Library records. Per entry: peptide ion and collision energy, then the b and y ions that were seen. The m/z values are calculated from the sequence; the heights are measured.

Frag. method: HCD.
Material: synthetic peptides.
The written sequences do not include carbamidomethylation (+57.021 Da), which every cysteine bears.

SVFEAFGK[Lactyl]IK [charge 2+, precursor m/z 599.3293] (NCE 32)
147.113 283 y1
187.108 674 b2
260.197 142 y2
332.705 6 y5++
334.176 197 b3
368.224 16 y6++
432.745 15 y7++
460.313 89 y3
463.219 58 b4
506.279 45 y8++
517.334 426 y4
534.256 39 b5
664.403 560 y5
681.324 11 b6
735.440 999 y6
738.346 4 b7
864.483 527 y7
938.462 2 b8
1011.551 710 y8
1051.546 2 b9
1110.619 6 y9

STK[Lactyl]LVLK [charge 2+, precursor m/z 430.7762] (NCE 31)
147.113 745 y1
189.087 400 b2
260.197 487 y2
301.181 28 b5++
336.736 34 y5++
359.265 231 y3
387.260 379 y6++
389.203 269 b3
472.349 444 y4
502.287 147 b4
601.356 36 b5
672.465 999 y5
714.440 14 b6
773.513 133 y6

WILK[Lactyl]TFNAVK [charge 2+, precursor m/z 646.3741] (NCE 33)
147.113 221 y1
246.181 69 y2
300.171 350 b2
317.218 54 y3
431.261 98 y4
440.250 50 y7++
578.330 167 y5
679.377 464 y6
879.493 412 y7
992.578 999 y8
1105.662 172 y9

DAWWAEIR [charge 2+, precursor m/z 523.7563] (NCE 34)
175.119 200 y1
187.071 81 b2
288.203 364 y2
373.151 71 b3
417.246 100 y3
488.283 661 y4
674.362 999 y5
860.441 215 y6

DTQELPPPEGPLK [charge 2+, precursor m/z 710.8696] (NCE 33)
147.113 37 y1
217.082 45 b2
345.140 93 b3
357.250 18 y3
414.271 74 y4
417.740 41 y8++
474.183 265 b4
543.314 9 y5
587.267 17 b5
640.366 122 y6
737.419 246 y7
834.472 999 y8
947.556 82 y9
1076.599 28 y10